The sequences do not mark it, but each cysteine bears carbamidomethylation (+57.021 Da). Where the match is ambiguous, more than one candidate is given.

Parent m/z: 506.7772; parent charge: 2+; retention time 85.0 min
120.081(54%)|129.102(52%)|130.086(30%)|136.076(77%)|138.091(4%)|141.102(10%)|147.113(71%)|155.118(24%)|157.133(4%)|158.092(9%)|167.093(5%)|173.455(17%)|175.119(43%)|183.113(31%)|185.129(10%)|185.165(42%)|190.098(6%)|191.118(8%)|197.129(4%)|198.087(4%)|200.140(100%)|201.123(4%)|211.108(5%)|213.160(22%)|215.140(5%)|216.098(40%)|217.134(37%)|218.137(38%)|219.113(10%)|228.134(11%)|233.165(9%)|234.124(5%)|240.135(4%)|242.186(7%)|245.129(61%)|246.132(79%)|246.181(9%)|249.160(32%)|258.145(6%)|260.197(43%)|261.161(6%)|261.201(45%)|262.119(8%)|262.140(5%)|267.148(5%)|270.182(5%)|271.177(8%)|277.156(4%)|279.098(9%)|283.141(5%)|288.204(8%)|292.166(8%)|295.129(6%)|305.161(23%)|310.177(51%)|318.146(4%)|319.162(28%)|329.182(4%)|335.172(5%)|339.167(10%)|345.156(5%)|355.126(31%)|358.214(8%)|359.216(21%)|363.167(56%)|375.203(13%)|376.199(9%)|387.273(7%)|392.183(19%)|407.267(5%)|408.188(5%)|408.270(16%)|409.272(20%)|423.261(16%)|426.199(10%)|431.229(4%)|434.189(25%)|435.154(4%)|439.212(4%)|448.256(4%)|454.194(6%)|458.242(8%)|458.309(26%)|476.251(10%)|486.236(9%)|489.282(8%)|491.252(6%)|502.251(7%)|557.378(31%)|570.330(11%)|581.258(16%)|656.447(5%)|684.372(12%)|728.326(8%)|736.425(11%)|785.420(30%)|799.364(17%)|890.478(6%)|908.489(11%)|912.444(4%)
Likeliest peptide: NLTNFLYK (confidence 99%)
PTMs: none
Mass error: +0.9 ppm
Species: Fusobacterium nucleatum
Observed mass: 1011.540 Da
Assignments:
m/z 120.081: F immonium
m/z 129.102: y(1)-18
m/z 130.086: y(1)-17
m/z 136.076: Y immonium
m/z 147.113: y(1)
m/z 200.140: a(2)
m/z 211.108: b(2)-17
m/z 228.134: b(2)
m/z 277.156: y(4)-17^2
m/z 292.166: y(2)-18
m/z 310.177: y(2)
m/z 329.182: b(3)
m/z 345.156: int TNF-18
m/z 363.167: int TNF
m/z 375.203: int NFL
m/z 423.261: y(3)
m/z 426.199: b(4)-17
m/z 476.251: int LTNF
m/z 570.330: y(4)
m/z 684.372: y(5)
m/z 785.420: y(6)

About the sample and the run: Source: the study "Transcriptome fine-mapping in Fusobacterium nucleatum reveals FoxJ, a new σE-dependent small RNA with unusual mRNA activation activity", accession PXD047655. This sample is of Fusobacterium nucleatum subsp. nucleatum ATCC 23726 origin. Sample conditions: strain: ATCC 23726; material: cells; genome: NZ_CP028109.1. enzyme=trypsin. Acquired on Orbitrap Fusion with HCD.